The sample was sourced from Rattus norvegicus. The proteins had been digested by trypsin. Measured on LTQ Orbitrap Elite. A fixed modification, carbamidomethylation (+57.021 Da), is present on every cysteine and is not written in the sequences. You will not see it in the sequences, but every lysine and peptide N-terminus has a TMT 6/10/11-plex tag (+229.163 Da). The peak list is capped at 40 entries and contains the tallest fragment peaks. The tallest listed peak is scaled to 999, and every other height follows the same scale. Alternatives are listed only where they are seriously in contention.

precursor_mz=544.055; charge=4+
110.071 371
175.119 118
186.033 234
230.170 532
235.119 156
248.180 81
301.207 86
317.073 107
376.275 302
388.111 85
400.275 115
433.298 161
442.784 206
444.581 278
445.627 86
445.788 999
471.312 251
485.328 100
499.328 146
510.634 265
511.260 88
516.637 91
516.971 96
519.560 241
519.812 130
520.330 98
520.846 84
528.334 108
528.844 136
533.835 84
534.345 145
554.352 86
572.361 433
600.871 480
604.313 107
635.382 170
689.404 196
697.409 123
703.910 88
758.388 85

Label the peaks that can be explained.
{"Imm-H": 110.071, "whole tag": 230.170, "b1": 301.207, "y1": 376.275, "b2": 400.275, "b3": 471.312, "p-H3PO4^4": 519.560, "p-H3PO4^4 M+1": 519.812, "b4-H2O": 554.352, "b4": 572.361, "y7^2": 600.871, "y8-H3PO4^2": 635.382, "y4": 689.404, "y9-H3PO4^2": 703.910}

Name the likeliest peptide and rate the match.
AVATPHS[+79.9663]PGKPSEK
Confidence: 0.99